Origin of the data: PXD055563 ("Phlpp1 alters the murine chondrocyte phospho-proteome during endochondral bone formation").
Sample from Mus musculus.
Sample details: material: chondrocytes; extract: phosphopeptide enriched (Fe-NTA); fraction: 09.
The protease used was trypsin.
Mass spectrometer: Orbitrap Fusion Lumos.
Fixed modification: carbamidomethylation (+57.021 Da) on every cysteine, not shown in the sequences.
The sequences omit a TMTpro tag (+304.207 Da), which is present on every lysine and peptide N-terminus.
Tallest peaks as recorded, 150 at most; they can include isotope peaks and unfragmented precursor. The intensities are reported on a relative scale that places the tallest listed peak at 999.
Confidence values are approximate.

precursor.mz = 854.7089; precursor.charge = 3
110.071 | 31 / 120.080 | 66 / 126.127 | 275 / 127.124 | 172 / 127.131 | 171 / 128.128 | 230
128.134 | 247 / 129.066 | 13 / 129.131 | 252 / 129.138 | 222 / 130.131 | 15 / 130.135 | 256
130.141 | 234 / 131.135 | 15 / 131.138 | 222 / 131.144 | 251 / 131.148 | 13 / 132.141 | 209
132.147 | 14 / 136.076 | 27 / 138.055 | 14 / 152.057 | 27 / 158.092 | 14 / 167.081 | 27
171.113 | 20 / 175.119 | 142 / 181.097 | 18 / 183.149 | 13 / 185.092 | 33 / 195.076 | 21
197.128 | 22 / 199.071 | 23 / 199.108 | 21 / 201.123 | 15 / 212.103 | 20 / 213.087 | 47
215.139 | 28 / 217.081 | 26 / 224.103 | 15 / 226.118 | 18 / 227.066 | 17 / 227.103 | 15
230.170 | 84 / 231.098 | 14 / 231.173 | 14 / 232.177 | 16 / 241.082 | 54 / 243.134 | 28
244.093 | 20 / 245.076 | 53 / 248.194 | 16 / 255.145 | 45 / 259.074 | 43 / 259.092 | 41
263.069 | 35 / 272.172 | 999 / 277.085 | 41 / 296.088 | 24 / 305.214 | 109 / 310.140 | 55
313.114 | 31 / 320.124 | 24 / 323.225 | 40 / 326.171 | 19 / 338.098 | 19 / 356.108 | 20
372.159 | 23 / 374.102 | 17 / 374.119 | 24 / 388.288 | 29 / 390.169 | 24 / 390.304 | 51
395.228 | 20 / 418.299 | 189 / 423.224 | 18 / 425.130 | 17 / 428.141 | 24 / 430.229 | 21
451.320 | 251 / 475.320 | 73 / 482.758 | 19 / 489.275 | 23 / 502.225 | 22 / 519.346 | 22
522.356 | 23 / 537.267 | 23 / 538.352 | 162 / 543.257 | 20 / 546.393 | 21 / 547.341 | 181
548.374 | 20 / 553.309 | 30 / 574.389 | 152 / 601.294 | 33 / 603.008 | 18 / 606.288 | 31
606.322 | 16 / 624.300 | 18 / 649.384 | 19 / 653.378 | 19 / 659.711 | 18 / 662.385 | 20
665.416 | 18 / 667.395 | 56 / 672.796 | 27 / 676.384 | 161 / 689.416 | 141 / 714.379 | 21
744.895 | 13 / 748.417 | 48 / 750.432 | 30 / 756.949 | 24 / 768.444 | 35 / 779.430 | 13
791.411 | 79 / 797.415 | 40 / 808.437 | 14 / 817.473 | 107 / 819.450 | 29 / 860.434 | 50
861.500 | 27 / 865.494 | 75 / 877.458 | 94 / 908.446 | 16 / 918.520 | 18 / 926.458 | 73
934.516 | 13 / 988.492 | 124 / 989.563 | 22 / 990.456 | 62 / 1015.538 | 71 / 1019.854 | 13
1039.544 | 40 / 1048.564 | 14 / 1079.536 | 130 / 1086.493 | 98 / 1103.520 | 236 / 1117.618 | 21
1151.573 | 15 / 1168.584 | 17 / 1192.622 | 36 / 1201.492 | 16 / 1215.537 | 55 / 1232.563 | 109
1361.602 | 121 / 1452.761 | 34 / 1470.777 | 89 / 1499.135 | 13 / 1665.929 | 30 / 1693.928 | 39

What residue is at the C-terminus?
Arginine, R.

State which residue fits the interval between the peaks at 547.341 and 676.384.
Peak-to-peak difference 129.043; matches glutamate (E), residue mass 129.043.

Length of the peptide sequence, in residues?
It has 18 residues.

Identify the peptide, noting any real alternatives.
{"LEEDS(ph)QDEEIEM(ox)LVDDPR": "near certain"}

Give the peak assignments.
- y1, 175.119
- y2, 272.172
- y4, 502.225
- y5, 601.294
- y6, 714.379
- y8, 990.456
- b1, 418.299
- b2, 547.341
- b3, 676.384
- b4, 791.411
- b7, 1201.492
- y1-NH3, 158.092
- y2-NH3, 255.145
- y7-CH4SO, 797.415
- y8-CH4SO, 926.458
- y9-CH4SO, 1039.544
- y10-CH4SO, 1168.584
- y11-NH3 2+, 672.796
- b5-H3PO4, 860.434
- b6-H3PO4, 988.492
- a1, 390.304
- a2, 519.346
- internal DP-CO, 185.092
- internal DP, 213.087
- internal EI-CO, 215.139
- internal ED-CO, 217.081
- internal ED-H2O, 227.066
- internal EE-CO, 231.098
- internal EE-H2O, 241.082
- internal EI, 243.134
- internal QD, 244.093
- internal ED, 245.076
- internal EM(ox)-H2O, 259.074
- internal EE, 259.092
- internal EM(ox), 277.085
- internal EED-H2O, 356.108
- internal IEM(ox)-H2O, 372.159
- internal EED, 374.119
- internal IEM(ox), 390.169
- whole tag, 305.214
- reporter, 126.127
- reporter, 127.124
- reporter, 127.131
- reporter, 128.128
- reporter, 128.134
- reporter, 129.131
- reporter, 129.138
- reporter, 130.131
- reporter, 130.135
- reporter, 130.141
- reporter, 131.135
- reporter, 131.138
- reporter, 131.144
- reporter, 131.148
- reporter, 132.141
- reporter, 132.147

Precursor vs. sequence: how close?
The m/z calculates to 854.7090, so the error is -0.2 ppm.

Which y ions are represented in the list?
y1, y2, y4, y5, y6 and y8.

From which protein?
FERM domain-containing protein 6 (Frmd6, Q8C0V9), residues 446 to 463.